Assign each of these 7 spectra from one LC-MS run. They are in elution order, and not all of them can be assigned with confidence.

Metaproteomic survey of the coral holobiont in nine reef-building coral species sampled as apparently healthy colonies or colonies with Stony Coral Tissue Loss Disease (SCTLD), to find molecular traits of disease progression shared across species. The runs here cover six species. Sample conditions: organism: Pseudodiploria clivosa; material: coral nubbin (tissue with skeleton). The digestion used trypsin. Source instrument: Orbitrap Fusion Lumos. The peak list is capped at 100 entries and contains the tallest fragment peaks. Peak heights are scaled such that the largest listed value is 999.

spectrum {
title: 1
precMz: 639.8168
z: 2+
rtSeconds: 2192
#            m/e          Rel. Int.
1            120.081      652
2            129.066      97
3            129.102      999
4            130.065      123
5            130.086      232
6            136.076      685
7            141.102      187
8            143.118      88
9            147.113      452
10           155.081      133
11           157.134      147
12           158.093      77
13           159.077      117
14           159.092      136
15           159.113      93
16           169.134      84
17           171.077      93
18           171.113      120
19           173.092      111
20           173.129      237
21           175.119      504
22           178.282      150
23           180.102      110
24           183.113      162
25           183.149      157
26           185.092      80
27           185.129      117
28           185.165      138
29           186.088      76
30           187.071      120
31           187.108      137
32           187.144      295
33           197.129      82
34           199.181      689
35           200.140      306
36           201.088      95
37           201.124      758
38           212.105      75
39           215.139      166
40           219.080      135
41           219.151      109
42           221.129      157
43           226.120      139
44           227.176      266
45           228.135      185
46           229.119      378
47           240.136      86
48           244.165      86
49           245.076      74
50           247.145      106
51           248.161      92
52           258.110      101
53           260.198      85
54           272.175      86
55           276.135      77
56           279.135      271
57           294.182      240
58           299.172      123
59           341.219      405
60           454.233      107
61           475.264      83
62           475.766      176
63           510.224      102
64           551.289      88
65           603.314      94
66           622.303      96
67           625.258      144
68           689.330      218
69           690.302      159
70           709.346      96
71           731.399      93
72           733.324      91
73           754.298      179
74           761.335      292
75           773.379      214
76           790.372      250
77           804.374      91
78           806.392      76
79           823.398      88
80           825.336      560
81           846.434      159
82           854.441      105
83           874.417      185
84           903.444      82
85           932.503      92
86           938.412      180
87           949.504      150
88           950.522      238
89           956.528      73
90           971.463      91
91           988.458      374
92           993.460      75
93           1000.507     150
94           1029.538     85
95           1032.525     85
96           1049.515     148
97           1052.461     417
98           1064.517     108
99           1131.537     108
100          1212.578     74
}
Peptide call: no peptide assigned

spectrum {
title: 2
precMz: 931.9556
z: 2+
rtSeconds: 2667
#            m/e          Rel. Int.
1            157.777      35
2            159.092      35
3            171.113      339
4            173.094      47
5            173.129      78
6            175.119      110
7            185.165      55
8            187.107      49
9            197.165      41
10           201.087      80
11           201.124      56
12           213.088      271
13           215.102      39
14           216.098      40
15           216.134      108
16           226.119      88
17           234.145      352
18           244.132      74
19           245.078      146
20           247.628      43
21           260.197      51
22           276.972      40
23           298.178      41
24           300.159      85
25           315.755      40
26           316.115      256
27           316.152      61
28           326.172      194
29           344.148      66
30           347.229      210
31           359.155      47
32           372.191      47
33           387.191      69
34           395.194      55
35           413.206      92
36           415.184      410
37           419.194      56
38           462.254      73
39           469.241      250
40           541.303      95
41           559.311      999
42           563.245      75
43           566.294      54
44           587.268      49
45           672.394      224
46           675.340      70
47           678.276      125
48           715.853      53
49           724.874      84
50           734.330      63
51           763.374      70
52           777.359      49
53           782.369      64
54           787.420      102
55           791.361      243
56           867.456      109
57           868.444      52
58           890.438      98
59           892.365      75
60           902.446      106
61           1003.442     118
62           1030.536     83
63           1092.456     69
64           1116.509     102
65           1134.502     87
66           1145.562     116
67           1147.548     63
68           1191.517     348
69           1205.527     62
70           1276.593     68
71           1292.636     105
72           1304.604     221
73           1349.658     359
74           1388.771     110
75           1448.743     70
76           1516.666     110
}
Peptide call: VAEDVGFDKN[+0.9840]DIPDLSK
Chance of being right: 99%
Fragment assignments: 171.113 b2, 173.094 AE-28 internal, 173.129 LS-28 internal, 187.107 DV-28 internal, 201.087 AE internal, 201.124 LS internal, 213.088 PD internal, 215.102 DV internal, 216.134 y2-18, 234.145 y2, 244.132 DK internal, 245.078 ED internal, 300.159 b3, 316.115 AED internal, 316.152 DLS internal, 326.172 DIP internal, 344.148 EDV internal, 347.229 y3, 359.155 DKN[+0.9840] internal, 413.206 PDLS internal, 415.184 b4, 419.194 DVGF internal, 462.254 y4, 541.303 y5-18, 559.311 y5, 672.394 y6, 675.340 y12^2, 724.874 y13^2, 787.420 y7, 902.446 y8, 1030.536 y9, 1145.562 y10, 1191.517 b11, 1292.636 y11, 1304.604 b12, 1349.658 y12, 1448.743 y13, 1516.666 b14

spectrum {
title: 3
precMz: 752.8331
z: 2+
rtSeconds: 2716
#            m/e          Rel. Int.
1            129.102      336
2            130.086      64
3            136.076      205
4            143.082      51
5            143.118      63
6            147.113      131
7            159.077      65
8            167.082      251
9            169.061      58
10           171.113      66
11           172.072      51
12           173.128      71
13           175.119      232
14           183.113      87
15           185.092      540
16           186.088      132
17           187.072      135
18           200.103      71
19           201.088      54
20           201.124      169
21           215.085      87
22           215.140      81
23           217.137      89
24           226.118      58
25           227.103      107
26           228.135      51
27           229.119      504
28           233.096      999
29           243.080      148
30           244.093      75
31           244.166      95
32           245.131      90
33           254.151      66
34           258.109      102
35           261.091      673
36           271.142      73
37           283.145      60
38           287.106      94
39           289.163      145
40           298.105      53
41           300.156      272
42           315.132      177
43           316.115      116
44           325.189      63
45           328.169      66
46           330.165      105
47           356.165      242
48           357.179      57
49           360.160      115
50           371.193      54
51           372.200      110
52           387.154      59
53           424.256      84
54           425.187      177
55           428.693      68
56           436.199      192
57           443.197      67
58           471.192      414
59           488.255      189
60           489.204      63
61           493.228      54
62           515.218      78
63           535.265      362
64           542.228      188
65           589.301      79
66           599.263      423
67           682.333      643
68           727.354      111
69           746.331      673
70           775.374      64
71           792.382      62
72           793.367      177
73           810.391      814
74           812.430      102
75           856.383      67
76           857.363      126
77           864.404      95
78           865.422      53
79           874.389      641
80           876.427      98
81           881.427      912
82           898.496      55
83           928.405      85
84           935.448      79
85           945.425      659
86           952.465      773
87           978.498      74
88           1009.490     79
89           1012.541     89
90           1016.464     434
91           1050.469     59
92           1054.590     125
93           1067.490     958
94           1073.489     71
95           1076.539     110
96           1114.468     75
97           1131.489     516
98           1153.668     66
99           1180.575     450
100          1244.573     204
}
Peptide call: not identified

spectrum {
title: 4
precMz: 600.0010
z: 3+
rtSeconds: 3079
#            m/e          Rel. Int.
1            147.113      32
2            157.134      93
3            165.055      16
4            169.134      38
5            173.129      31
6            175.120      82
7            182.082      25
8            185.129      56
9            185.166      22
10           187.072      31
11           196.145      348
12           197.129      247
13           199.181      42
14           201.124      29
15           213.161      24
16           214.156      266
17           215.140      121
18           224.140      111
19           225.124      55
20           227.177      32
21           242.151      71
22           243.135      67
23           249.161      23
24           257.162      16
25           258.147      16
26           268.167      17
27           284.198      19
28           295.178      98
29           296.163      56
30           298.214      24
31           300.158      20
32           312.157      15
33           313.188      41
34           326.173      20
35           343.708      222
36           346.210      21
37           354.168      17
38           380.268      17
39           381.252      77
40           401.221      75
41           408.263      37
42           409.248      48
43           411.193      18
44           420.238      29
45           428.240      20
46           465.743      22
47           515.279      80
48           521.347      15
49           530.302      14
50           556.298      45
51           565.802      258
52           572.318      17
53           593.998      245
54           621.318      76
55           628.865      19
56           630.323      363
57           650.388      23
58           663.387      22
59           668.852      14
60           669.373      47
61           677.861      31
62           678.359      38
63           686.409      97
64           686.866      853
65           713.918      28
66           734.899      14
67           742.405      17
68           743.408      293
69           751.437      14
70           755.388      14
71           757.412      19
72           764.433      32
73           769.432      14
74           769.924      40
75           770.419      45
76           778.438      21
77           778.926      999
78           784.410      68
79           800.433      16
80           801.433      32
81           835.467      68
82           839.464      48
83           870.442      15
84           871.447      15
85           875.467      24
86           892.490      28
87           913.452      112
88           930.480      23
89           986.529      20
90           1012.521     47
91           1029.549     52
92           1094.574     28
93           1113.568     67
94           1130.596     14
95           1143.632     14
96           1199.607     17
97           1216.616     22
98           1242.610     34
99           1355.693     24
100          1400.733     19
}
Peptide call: unknown

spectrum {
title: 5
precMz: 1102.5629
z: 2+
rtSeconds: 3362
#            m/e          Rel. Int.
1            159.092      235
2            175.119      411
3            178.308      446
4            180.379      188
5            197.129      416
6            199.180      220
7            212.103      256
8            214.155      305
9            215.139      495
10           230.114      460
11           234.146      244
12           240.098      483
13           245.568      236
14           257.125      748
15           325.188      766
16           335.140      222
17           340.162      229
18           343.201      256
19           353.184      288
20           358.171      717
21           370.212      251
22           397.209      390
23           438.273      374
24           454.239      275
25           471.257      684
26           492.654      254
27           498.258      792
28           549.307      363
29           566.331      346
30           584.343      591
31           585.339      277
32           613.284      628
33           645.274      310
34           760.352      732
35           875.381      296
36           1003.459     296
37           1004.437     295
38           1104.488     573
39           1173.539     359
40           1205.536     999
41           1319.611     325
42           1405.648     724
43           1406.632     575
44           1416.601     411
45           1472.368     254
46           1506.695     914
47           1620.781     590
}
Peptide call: LTQQLITSITTQDFDTYSK picked at isotope +1
Chance of being right: 99%
Fragment assignments: 197.129 b2-18, 212.103 TQ-18 internal, 215.139 b2, 230.114 TQ internal, 234.146 y2, 257.125 QQ internal, 325.188 b3-18, 340.162 TQQ-18 internal, 343.201 b3, 358.171 TQQ internal, 370.212 QQL internal, 397.209 y3, 471.257 b4, 498.258 y4, 566.331 b5-18, 584.343 b5, 613.284 y5, 760.352 y6, 875.381 y7, 1104.488 y9, 1205.536 y10, 1405.648 y12, 1506.695 y13

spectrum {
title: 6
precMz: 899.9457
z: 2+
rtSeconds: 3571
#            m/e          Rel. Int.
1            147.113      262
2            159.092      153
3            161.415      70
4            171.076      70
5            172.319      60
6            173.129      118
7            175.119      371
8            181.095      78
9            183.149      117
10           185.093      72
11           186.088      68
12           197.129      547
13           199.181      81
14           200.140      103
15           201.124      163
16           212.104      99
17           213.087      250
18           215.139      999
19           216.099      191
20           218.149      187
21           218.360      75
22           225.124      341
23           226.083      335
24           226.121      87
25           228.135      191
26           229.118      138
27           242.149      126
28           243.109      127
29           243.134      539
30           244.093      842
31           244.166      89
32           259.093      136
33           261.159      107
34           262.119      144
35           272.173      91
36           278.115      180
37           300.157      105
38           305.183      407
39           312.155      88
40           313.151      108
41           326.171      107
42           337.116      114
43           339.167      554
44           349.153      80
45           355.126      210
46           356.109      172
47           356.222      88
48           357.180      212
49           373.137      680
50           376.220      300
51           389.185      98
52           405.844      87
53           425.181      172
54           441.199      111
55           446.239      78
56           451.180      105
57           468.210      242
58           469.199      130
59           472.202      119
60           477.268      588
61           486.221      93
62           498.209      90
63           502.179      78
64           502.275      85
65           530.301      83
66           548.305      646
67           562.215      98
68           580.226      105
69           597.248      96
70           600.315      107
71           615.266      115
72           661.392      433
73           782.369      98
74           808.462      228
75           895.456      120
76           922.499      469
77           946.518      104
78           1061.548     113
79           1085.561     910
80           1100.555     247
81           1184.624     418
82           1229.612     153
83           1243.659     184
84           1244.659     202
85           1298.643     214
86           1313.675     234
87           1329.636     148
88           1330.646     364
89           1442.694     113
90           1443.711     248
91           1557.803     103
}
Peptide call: not identified

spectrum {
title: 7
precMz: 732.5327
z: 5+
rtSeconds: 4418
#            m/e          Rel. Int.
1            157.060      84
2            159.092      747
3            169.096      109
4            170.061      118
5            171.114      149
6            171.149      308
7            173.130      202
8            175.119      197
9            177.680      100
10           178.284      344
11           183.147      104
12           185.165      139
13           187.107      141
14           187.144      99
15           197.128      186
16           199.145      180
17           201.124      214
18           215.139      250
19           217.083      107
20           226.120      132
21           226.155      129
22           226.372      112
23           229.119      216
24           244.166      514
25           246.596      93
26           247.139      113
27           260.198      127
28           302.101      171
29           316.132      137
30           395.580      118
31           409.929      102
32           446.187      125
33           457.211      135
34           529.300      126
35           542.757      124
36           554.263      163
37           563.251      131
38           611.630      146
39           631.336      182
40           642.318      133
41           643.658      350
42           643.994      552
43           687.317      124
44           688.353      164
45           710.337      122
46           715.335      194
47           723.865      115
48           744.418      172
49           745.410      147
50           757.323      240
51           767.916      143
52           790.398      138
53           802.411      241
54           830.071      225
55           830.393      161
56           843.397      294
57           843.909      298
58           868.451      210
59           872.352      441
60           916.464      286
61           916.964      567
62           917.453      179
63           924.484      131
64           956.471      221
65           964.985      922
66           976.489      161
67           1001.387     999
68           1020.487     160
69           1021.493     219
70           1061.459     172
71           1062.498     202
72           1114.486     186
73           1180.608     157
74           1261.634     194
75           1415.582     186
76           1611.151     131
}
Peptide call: unidentified